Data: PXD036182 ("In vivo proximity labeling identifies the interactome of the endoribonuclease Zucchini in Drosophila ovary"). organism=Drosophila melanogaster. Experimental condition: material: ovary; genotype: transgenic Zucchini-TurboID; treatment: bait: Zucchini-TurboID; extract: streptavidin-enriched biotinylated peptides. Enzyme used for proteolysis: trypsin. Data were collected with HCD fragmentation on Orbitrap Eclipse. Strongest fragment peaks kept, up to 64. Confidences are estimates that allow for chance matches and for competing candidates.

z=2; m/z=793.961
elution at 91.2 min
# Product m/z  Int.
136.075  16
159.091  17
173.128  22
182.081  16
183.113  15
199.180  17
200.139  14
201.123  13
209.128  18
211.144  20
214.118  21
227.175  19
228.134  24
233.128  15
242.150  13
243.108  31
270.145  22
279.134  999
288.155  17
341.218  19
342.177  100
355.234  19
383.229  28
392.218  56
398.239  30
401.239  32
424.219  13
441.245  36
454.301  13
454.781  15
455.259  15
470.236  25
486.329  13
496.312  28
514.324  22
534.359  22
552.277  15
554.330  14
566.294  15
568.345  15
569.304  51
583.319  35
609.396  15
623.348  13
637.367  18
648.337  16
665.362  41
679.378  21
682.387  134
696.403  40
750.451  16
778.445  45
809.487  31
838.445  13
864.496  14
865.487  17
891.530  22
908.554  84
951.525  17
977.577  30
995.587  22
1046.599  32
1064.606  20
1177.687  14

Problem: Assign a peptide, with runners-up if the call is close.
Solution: VNQVQIILSSILPY
Match confidence: 98%
Other possibilities: -

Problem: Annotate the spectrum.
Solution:
m/z 136.075: imm. Y
m/z 173.128: internal LS-CO
m/z 182.081: y(1)
m/z 183.113: internal LS-H2O
m/z 199.180: internal II-CO
m/z 200.139: internal QV-CO
m/z 201.123: internal LS
m/z 211.144: internal LP
m/z 214.118: b(2)
m/z 227.175: internal II
m/z 228.134: internal QV
m/z 242.150: internal QI
m/z 243.108: internal NQ
m/z 270.145: internal LSS-H2O
m/z 279.134: y(2)
m/z 288.155: internal LSS
m/z 341.218: internal VQI
m/z 342.177: b(3)
m/z 355.234: internal QII
m/z 392.218: y(3)
m/z 401.239: internal ILSS
m/z 424.219: b(4)-NH3
m/z 441.245: b(4)
m/z 454.301: internal VQII
m/z 470.236: internal NQVQ
m/z 552.277: b(5)-NH3
m/z 569.304: b(5)
m/z 665.362: b(6)-NH3
m/z 682.387: b(6)
m/z 778.445: b(7)-NH3
m/z 891.530: b(8)-NH3
m/z 908.554: b(8)
m/z 977.577: b(9)-H2O
m/z 995.587: b(9)
m/z 1064.606: b(10)-H2O
m/z 1177.687: b(11)-H2O